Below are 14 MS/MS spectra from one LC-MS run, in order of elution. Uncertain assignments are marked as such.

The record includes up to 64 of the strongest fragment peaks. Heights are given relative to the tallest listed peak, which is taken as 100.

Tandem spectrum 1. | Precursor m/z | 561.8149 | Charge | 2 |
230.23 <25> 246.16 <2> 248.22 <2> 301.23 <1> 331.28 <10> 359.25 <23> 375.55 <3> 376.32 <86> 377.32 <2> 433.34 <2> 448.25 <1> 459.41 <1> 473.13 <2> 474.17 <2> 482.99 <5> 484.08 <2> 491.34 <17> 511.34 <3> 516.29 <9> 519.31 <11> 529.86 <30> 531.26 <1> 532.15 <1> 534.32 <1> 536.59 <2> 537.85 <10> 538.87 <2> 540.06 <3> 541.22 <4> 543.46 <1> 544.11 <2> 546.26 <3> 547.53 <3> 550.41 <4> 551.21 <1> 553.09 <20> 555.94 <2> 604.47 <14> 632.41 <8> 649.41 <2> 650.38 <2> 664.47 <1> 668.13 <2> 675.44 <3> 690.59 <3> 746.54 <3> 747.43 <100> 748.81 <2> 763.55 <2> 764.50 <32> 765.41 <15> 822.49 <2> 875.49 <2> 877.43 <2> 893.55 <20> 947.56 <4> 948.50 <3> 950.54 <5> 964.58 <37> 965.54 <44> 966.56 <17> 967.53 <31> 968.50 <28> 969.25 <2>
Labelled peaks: 519.31 is y_5, 675.44 is y_6 +R, 604.47 is b_3 +[+229.1629]-AFR, 877.43 is b_6 +SGE, 553.09 is prec-H2O 2+
Plausible peptides: {"[+229.1629]-AFRSGEAR": "70%"}

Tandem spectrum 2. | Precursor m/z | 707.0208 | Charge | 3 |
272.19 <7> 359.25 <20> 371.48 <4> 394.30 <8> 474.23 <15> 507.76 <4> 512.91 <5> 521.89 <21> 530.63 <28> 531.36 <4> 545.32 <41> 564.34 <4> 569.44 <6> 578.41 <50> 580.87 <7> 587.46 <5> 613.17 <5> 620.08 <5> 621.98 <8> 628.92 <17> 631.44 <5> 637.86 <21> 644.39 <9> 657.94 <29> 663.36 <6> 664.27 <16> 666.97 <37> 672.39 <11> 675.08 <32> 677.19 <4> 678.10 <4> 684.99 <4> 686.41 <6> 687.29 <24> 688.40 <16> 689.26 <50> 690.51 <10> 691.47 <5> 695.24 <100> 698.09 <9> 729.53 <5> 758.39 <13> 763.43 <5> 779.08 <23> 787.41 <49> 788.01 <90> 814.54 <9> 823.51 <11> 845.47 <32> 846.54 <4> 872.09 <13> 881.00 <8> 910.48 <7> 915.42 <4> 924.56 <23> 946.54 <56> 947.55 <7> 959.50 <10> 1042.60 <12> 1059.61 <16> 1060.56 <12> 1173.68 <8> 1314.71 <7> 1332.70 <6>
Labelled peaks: 272.19 is y_2 +PR, 359.25 is y_3 +S, 474.23 is y_4 +D, 545.32 is y_5 +A, 644.39 is y_6 +V, 758.39 is y_7 +N, 845.47 is y_8 +S, 946.54 is y_9 +T, 1059.61 is y_10 +L, 580.87 is y_11 2+ +T, 1332.70 is y_13 +N[+0.9840]G, 666.97 is y_13 2+, 631.44 is b_4, 787.41 is b_6 +GV, 394.30 is b_6 2+, 959.50 is b_8 +N[+0.9840]G, 1173.68 is b_10 +TL, 587.46 is b_10 2+, 637.86 is b_11 2+ +T, 788.01 is b_14 2+ +SNV, 823.51 is b_15 2+ +A, 881.00 is b_16 2+ +D, 924.56 is b_17 2+ +S, 1314.71 is y_13-H2O, 657.94 is y_13-H2O 2+, 578.41 is b_10-H2O 2+, 628.92 is b_11-H2O 2+, 672.39 is b_12-H2O 2+, 729.53 is b_13-H2O 2+, 779.08 is b_14-H2O 2+, 814.54 is b_15-H2O 2+, 872.09 is b_16-H2O 2+, 530.63 is y_10 2+ or b_9 2+, 1042.60 is b_9-H2O or y_10-NH3, 846.54 is y_8 M+1, 947.55 is y_9 M+1
Plausible peptides: {"[+229.1629]-GTENGVN[+0.9840]GTLTSNVADSPR": "95%"}
Formula: C83[13C]4H144N25[15N]O35

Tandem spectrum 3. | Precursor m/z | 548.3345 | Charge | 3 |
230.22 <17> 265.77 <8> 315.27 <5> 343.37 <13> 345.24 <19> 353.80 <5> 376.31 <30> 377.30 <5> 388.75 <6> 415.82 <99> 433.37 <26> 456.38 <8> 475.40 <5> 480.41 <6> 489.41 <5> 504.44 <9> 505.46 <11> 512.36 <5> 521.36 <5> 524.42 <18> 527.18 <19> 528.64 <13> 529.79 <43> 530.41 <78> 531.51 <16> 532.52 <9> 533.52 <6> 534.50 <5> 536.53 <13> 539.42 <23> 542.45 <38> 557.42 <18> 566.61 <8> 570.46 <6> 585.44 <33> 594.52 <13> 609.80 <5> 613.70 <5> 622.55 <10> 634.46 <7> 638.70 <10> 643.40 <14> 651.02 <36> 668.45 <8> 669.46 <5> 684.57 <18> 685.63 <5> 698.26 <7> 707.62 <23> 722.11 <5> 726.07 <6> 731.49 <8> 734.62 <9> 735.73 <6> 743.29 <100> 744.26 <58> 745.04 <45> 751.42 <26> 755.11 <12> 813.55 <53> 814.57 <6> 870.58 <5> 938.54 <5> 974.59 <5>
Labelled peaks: 376.31 is y_1 +K[+229.1629], 433.37 is y_2 +G, 530.41 is y_3 +P, 265.77 is y_3 2+, 415.82 is y_6 2+ +GSR, 480.41 is y_7 2+ +Q[+0.9840], 529.79 is y_8 2+ +V, 594.52 is y_9 2+ +E, 651.02 is y_10 2+ +L, 343.37 is b_1 +[+229.1629]-L, 456.38 is b_2 +L, 585.44 is b_3 +E, 684.57 is b_4 +V, 813.55 is b_5 +Q[+0.9840], 870.58 is b_6 +G, 634.46 is b_10 2+, 512.36 is y_3-H2O, 668.45 is y_4-H2O, 315.27 is a_1, 557.42 is a_3 or b_8 2+, 542.45 is prec-H2O 3+, 377.30 is y_1 M+1, 531.51 is y_3 M+1, 685.63 is b_4 M+1, 814.57 is b_5 M+1
Plausible peptides: {"[+229.1629]-LLEVQ[+0.9840]GSRPGK[+229.1629]": "99%"}
Formula: C67[13C]8H129N17[15N]2O21

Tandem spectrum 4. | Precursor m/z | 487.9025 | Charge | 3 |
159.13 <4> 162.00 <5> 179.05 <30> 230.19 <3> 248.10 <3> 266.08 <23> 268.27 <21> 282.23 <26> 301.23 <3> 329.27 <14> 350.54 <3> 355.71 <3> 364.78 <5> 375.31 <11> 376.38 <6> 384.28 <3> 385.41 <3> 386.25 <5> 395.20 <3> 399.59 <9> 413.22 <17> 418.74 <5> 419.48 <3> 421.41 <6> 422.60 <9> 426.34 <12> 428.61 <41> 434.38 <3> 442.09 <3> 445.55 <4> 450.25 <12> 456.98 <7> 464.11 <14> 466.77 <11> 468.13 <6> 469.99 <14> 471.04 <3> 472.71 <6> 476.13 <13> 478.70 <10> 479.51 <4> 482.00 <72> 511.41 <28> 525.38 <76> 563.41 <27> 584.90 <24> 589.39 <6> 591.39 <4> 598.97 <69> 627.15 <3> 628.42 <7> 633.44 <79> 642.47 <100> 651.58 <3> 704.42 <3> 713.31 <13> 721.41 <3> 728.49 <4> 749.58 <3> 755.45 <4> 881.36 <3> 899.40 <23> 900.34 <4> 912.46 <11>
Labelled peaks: 179.05 is y_1 +C[+57.0215], 266.08 is y_2 +S, 413.22 is y_3 +F, 713.31 is y_5 +YH, 899.40 is y_6 +W, 450.25 is y_6 2+, 329.27 is b_1 +[+229.1629]-V, 426.34 is b_2 +P, 563.41 is b_3 +H, 282.23 is b_3 2+, 749.58 is b_4 +W, 375.31 is b_4 2+, 912.46 is b_5 +Y, 456.98 is b_5 2+, 525.38 is b_6 2+ +H, 598.97 is b_7 2+ +F, 399.59 is b_7 3+, 642.47 is b_8 2+ +S, 428.61 is b_8 3+, 248.10 is y_2-H2O, 395.20 is y_3-H2O, 881.36 is y_6-H2O, 633.44 is b_8-H2O 2+, 301.23 is a_1, 482.00 is prec-H2O 3+, 159.13 is Imm-W, 900.34 is y_6 M+1
Plausible peptides: {"[+229.1629]-VPHWYHFSC[+57.0215]": "99%"}
Formula: C67[13C]4H93N16[15N]O15S

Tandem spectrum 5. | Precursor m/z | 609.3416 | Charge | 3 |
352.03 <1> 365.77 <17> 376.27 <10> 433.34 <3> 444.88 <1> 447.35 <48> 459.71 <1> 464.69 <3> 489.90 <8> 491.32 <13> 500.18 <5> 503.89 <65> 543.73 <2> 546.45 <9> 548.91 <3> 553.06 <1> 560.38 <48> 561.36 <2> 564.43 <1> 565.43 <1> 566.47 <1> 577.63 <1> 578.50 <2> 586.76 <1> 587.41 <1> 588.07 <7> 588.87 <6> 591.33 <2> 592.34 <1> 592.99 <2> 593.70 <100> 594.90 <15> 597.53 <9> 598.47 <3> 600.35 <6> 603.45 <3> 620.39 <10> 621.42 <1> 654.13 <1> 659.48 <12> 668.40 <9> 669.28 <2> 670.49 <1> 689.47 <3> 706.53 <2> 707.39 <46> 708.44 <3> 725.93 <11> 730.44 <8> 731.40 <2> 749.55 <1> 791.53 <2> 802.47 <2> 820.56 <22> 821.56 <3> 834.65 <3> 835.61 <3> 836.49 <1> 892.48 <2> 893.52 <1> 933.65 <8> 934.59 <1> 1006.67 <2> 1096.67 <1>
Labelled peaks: 376.27 is y_1 +K[+229.1629], 491.32 is y_2 +D, 620.39 is y_3 +Q[+0.9840], 707.39 is y_4 +S, 820.56 is y_5 +I, 933.65 is y_6 +L, 1096.67 is y_7 +Y, 548.91 is y_7 2+, 730.44 is b_4, 365.77 is b_4 2+, 447.35 is b_5 2+ +Y, 1006.67 is b_6 +L, 503.89 is b_6 2+, 560.38 is b_7 2+ +I, 668.40 is b_9 2+ +SQ[+0.9840], 725.93 is b_10 2+ +D, 689.47 is y_4-H2O, 659.48 is b_9-H2O 2+, 621.42 is y_3 M+1, 708.44 is y_4 M+1, 731.40 is b_4 M+1, 821.56 is y_5 M+1, 934.59 is y_6 M+1
Plausible peptides: {"[+229.1629]-TVYHYLISQ[+0.9840]DK[+229.1629]": "99%"}
Formula: C79[13C]8H134N16[15N]2O24

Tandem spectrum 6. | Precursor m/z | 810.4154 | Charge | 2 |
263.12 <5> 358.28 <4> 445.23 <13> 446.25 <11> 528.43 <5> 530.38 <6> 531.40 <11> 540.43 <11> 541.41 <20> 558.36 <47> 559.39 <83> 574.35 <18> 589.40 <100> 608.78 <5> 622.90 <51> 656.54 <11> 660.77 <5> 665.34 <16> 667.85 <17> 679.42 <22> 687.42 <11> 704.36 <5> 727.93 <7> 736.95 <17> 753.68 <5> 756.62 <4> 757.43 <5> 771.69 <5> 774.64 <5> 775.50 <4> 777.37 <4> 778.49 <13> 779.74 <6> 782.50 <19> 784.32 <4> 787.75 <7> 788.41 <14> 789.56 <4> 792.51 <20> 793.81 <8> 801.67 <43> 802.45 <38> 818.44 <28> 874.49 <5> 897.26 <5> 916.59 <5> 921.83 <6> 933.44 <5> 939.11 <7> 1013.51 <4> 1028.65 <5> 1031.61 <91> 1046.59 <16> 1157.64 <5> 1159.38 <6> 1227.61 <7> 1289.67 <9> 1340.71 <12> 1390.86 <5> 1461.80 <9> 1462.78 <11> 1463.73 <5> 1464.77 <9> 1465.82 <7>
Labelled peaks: 263.12 is y_2 +PF, 589.40 is y_5 +GRI, 704.36 is y_6 +D, 818.44 is y_7 +N, 933.44 is y_8 +D, 1046.59 is y_9 +I, 1289.67 is y_11 +NE, 445.23 is b_2 +[+229.1629]-TN, 574.35 is b_3 +E, 687.42 is b_4 +I, 916.59 is b_6 +DN, 1031.61 is b_7 +D, 622.90 is b_9 2+ +GR, 679.42 is b_10 2+ +I, 727.93 is b_11 2+ +P, 358.28 is y_3-H2O, 1028.65 is y_9-H2O, 1157.64 is y_10-H2O, 784.32 is b_5-H2O, 1013.51 is b_7-H2O, 1227.61 is b_9-NH3, 1340.71 is b_10-NH3, 801.67 is prec-H2O 2+
Plausible peptides: {"[+229.1629]-TNEIDNDGRIPF": "99%"}
Formula: C67[13C]4H111N18[15N]O24

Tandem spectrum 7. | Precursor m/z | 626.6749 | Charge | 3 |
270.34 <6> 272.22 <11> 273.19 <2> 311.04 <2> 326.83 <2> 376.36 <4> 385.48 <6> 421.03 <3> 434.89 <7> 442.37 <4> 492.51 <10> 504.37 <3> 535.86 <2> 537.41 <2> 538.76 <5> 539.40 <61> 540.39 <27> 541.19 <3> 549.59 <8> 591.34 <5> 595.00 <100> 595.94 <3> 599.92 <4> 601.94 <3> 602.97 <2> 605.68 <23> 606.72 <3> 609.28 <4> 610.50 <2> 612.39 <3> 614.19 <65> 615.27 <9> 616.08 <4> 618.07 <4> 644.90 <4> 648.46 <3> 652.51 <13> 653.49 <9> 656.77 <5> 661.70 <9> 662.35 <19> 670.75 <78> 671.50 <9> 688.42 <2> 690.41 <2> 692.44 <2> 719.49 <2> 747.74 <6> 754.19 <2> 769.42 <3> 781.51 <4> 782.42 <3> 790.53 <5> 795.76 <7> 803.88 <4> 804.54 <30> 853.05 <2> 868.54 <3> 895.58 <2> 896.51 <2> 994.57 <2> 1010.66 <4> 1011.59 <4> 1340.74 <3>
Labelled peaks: 272.22 is y_2 +PR, 442.37 is y_4 +GL, 539.40 is y_5 +P, 652.51 is y_6 +L, 781.51 is y_7 +E, 895.58 is y_8 +N, 1010.66 is y_9 +D, 671.50 is y_12 2+ +TMV, 537.41 is b_3 +[+229.1629]-HVA, 769.42 is b_5 +TM, 868.54 is b_6 +V, 434.89 is b_6 2+, 492.51 is b_7 2+ +D, 549.59 is b_8 2+ +N, 614.19 is b_9 2+ +E, 670.75 is b_10 2+ +L, 605.68 is b_9-NH3 2+, 661.70 is b_10-H2O 2+, 540.39 is y_5 M+1, 782.42 is y_7 M+1
Plausible peptides: {"[+229.1629]-HVATMVDNELPGLPR": "99%"}
Formula: C79[13C]4H137N22[15N]O24S

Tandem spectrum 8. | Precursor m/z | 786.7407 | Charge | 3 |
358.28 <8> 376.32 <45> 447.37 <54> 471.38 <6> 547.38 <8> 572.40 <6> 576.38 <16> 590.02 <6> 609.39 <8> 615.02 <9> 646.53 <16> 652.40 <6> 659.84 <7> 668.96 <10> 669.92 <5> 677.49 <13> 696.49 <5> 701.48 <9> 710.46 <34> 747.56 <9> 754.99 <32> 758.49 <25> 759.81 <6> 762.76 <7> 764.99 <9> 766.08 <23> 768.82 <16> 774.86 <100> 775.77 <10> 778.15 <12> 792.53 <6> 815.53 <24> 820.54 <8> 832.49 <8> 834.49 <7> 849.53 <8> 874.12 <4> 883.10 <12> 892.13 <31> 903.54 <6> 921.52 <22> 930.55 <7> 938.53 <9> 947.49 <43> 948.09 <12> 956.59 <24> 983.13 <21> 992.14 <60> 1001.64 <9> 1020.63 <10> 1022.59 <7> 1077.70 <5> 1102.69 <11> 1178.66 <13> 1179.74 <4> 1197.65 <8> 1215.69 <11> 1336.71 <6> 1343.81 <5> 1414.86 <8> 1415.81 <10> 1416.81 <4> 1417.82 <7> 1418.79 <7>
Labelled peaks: 376.32 is y_1 +K[+229.1629], 447.37 is y_2 +A, 576.38 is y_3 +E, 677.49 is y_4 +T, 792.53 is y_5 +D, 921.52 is y_6 +E, 1022.59 is y_7 +T, 762.76 is y_13 2+, 547.38 is b_3 +[+229.1629]-FGI, 646.53 is b_4 +V, 747.56 is b_5 +T, 834.49 is b_6 +S, 1020.63 is b_8 +S[+27.9949]A, 1077.70 is b_9 +G, 1178.66 is b_10 +T, 590.02 is b_10 2+, 1336.71 is b_12 +GT, 668.96 is b_12 2+, 892.13 is b_16 2+, 956.59 is b_17 2+ +E, 992.14 is b_18 2+ +A, 358.28 is y_1-H2O, 903.54 is y_6-H2O, 696.49 is y_12-H2O 2+, 609.39 is b_11-H2O 2+, 659.84 is b_12-H2O 2+, 710.46 is b_13-H2O 2+, 774.86 is b_14-H2O 2+, 832.49 is b_15-H2O 2+, 883.10 is b_16-H2O 2+, 947.49 is b_17-H2O 2+, 983.13 is b_18-H2O 2+ or y_18-NH3 2+, 1179.74 is b_10 M+1
Plausible peptides: {"[+229.1629]-FGIVTSS[+27.9949]AGTGTTEDTEAK[+229.1629]": "75%", "[+229.1629]-FGIVTS[+27.9949]SAGTGTTEDTEAK[+229.1629]": "5%"}

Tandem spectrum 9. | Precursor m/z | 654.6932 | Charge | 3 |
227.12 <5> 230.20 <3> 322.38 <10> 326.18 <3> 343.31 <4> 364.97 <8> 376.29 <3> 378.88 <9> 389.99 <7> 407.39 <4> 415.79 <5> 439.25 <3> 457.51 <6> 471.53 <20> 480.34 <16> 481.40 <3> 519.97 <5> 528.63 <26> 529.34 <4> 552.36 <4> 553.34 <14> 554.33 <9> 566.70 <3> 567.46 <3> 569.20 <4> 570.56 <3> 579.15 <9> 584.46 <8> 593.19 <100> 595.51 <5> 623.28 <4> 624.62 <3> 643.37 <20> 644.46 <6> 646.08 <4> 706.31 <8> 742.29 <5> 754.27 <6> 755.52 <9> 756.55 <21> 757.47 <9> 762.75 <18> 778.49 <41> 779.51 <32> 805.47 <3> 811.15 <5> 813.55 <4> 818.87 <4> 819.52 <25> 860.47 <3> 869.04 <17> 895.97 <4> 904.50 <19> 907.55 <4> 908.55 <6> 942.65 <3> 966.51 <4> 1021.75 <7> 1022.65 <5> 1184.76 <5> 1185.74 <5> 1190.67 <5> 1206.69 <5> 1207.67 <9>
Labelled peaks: 227.12 is y_2 +AH, 326.18 is y_3 +V, 439.25 is y_4 +L, 552.36 is y_5 +L, 778.49 is y_7 +PE, 389.99 is y_7 2+, 907.55 is y_8 +E, 1206.69 is y_11 +GQN, 343.31 is b_1 +[+229.1629]-I, 480.34 is b_2 +H, 643.37 is b_3 +Y, 322.38 is b_3 2+, 756.55 is b_4 +I, 378.88 is b_4 2+, 813.55 is b_5 +G, 407.39 is b_5 2+, 471.53 is b_6 2+ +Q, 528.63 is b_7 2+ +N, 1184.76 is b_8 +E, 593.19 is b_8 2+, 706.31 is b_10 2+ +PE, 762.75 is b_11 2+ +L, 904.50 is b_14 2+ +LVA, 481.40 is b_2 M+1, 644.46 is b_3 M+1, 757.47 is b_4 M+1
Plausible peptides: {"[+229.1629]-IHYIGQNEPELLVAH": "99%"}
Formula: C87[13C]4H141N22[15N]O25

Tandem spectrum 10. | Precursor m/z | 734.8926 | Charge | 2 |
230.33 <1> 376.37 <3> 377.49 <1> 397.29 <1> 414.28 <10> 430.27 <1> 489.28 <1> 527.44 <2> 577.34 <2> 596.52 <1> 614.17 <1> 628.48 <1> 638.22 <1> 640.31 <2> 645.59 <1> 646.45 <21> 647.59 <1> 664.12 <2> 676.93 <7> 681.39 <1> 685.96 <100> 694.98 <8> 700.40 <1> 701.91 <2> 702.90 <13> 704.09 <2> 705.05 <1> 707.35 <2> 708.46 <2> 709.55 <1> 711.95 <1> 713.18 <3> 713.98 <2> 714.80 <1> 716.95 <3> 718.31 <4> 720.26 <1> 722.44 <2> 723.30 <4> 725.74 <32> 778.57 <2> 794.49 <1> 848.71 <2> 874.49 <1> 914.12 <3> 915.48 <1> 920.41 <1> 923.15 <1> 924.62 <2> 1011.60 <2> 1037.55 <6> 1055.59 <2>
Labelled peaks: 414.28 is y_4, 1055.59 is b_7, 707.35 is y_7-H2O, 794.49 is y_8-H3PO4, 646.45 is b_4-H3PO4, 1037.55 is b_7-H2O, 685.96 is prec-H3PO4 2+, 647.59 is b_4-H3PO4 M+1
Plausible peptides: {"[+229.1629]-TVFS[+79.9663]PTLPAAR": "99%"}
Formula: C61[13C]4H107N15[15N]O20P

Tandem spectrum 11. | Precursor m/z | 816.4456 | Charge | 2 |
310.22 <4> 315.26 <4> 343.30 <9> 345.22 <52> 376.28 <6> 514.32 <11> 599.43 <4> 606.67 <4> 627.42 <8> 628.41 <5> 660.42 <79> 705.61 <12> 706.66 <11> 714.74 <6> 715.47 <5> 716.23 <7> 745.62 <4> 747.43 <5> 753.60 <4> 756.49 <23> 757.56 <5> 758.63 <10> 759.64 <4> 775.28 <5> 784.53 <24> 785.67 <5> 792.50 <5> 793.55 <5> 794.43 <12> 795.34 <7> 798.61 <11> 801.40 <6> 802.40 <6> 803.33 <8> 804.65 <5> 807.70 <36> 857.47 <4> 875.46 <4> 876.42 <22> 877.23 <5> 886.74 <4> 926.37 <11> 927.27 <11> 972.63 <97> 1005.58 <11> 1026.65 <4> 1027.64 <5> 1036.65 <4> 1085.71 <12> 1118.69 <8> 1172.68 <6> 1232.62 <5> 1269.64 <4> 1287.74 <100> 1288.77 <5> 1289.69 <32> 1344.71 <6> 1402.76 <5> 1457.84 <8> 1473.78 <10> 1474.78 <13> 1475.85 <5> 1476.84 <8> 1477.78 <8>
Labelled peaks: 345.22 is y_3 +GLR, 660.42 is y_6 +LSD, 876.42 is y_8 +TD, 1005.58 is y_9 +Q[+0.9840], 1118.69 is y_10 +L, 1232.62 is y_11 +N, 1289.69 is y_12 +G, 343.30 is b_1 +[+229.1629]-I, 514.32 is b_3 +GN, 627.42 is b_4 +L, 756.49 is b_5 +Q[+0.9840], 857.47 is b_6 +T, 972.63 is b_7 +D, 1085.71 is b_8 +L, 1172.68 is b_9 +S, 1287.74 is b_10 +D, 1344.71 is b_11 +G, 1457.84 is b_12 +L, 1269.64 is b_10-H2O, 315.26 is a_1, 599.43 is a_4, 807.70 is prec-H2O 2+, 877.23 is y_8 M+1, 1288.77 is b_10 M+1
Plausible peptides: {"[+229.1629]-IGNLQ[+0.9840]TDLSDGLR": "99%"}
Formula: C66[13C]4H119N18[15N]O25

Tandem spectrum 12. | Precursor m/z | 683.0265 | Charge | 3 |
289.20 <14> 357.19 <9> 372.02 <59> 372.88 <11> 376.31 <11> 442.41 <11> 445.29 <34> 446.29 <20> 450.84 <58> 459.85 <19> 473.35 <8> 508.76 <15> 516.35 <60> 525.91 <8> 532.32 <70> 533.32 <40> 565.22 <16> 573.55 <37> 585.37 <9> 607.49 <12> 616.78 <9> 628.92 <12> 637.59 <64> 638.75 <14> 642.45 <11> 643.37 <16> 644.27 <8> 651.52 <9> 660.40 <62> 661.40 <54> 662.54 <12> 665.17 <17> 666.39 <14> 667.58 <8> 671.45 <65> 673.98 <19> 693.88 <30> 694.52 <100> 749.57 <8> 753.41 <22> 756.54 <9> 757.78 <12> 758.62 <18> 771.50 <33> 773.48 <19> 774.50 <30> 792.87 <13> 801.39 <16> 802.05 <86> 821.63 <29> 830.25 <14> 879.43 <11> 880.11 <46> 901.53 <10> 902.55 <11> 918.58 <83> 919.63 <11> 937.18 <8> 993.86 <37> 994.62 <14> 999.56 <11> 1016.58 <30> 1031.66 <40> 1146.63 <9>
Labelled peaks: 289.20 is y_2 +NR, 445.29 is y_4 +GV, 532.32 is y_5 +S, 660.40 is y_6 +Q, 773.48 is y_7 +L, 901.53 is y_8 +Q, 1016.58 is y_9 +N[+0.9840], 508.76 is y_9 2+, 771.50 is b_5, 918.58 is b_6 +F, 1031.66 is b_7 +L, 1146.63 is b_8 +N[+0.9840], 694.52 is b_10 2+ +QL, 758.62 is b_11 2+ +Q, 802.05 is b_12 2+ +S, 880.11 is b_14 2+ +GV, 937.18 is b_15 2+ +N, 643.37 is y_6-NH3, 442.41 is y_8-H2O 2+, 999.56 is y_9-NH3, 628.92 is b_9-H2O 2+, 749.57 is b_11-H2O 2+, 821.63 is b_13-H2O 2+, 642.45 is a_4 or y_6-H2O, 644.27 is y_6-NH3 M+1, 919.63 is b_6 M+1
Plausible peptides: {"[+229.1629]-VEDPTFLN[+0.9840]QLQSGVNR": "35%", "[+229.1629]-VEDPTFLNQLQ[+0.9840]SGVNR": "20%", "[+229.1629]-VEDPTFLNQ[+0.9840]LQSGVNR": "20%", "[+229.1629]-VEDPTFLNQLQSGVN[+0.9840]R": "10%"}

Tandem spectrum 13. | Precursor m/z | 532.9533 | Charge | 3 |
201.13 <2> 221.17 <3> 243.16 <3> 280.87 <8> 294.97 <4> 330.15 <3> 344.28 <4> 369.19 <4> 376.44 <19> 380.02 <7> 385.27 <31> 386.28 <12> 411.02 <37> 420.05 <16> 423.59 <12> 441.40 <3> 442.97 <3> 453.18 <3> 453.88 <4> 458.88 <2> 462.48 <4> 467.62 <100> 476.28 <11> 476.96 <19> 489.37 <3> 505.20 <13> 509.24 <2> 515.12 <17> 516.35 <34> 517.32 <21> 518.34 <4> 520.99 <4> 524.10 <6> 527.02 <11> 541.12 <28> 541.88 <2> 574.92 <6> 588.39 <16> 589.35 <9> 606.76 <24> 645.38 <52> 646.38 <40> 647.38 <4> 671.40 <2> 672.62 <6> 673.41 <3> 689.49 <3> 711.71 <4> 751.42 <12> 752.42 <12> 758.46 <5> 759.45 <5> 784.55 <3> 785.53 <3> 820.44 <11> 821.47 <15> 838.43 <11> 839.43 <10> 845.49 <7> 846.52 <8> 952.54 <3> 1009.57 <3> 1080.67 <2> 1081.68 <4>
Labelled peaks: 385.27 is y_3 +PIR, 516.35 is y_4 +M, 645.38 is y_5 +E, 758.46 is y_6 +L, 845.49 is y_7 +S, 423.59 is y_7 2+, 505.20 is y_8 2+ +Y, 344.28 is b_1 +[+229.1629]-N, 441.40 is b_2 +P, 588.39 is b_3 +F, 751.42 is b_4 +Y, 376.44 is b_4 2+, 838.43 is b_5 +S, 420.05 is b_5 2+, 476.28 is b_6 2+ +L, 1080.67 is b_7 +E, 541.12 is b_7 2+, 606.76 is b_8 2+ +M, 820.44 is b_5-H2O, 821.47 is b_5-NH3, 411.02 is b_5-H2O 2+, 467.62 is b_6-H2O 2+, 527.02 is prec-H2O 3+
Plausible peptides: {"[+229.1629]-NPFYSLEMPIR isolated at M+1": "99%"}
Formula: C71[13C]4H115N16[15N]O19S

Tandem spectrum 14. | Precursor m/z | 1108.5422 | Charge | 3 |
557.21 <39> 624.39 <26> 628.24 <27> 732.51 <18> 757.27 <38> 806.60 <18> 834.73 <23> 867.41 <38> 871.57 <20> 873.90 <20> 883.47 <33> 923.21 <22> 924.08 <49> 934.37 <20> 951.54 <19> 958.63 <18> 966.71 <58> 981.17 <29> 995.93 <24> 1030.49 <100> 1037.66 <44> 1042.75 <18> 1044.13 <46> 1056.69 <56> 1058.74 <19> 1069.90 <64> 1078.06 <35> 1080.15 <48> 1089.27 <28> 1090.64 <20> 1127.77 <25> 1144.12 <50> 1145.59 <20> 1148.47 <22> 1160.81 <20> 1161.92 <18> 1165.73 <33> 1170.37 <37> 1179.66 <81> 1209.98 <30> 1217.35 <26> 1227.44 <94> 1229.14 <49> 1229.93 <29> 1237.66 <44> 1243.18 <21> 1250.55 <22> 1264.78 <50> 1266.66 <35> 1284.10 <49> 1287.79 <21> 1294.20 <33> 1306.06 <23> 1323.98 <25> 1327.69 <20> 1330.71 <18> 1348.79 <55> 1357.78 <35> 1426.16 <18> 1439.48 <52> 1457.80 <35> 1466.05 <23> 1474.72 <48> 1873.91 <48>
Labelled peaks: 867.41 is y_5, 966.71 is y_6 +V, 1037.66 is y_7 +A, 1165.73 is y_8 +Q, 1264.78 is y_9 +V, 934.37 is y_15 2+, 1044.13 is y_17 2+ +GY, 1237.66 is b_9, 1457.80 is b_11 +GY, 924.08 is b_15 2+, 981.17 is b_16 2+ +N, 1030.49 is b_17 2+ +V, 1080.15 is b_18 2+ +V, 1144.12 is b_19 2+ +Q, 1179.66 is b_20 2+ +A, 1229.14 is b_21 2+ +V, 1357.78 is b_23 2+ +EQ, 1439.48 is b_24 2+ +Y, 1348.79 is b_23-H2O 2+
Plausible peptides: {"[+229.1629]-FYHSTGSLN[+0.9840]GYGC[+57.0215]GDNVVQAVEQYAK[+229.1629]": "60%", "[+229.1629]-FYHSTGSLNGYGC[+57.0215]GDN[+0.9840]VVQAVEQYAK[+229.1629]": "20%"}

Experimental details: This one is from Homo sapiens. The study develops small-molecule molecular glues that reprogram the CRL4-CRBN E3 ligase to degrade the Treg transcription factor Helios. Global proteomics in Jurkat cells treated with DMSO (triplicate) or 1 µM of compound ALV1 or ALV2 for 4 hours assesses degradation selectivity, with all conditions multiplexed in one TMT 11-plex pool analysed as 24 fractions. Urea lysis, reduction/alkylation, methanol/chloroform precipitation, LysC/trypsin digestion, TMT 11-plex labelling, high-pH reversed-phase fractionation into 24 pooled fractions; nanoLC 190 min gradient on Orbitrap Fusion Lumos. Sample conditions: run type: fraction series; strain: Jurkat; material: cells; health: T-cell acute lymphoblastic leukemia cell line; time: 4 hours; tmt channels: vehicle (DMSO) x3, ALV1 1 µM, ALV2 1 µM; fraction: 22. Protease used: trypsin. Note that the data were acquired on Orbitrap Fusion Lumos with CID fragmentation. The fragment scans are low resolution (about ±0.5 m/z).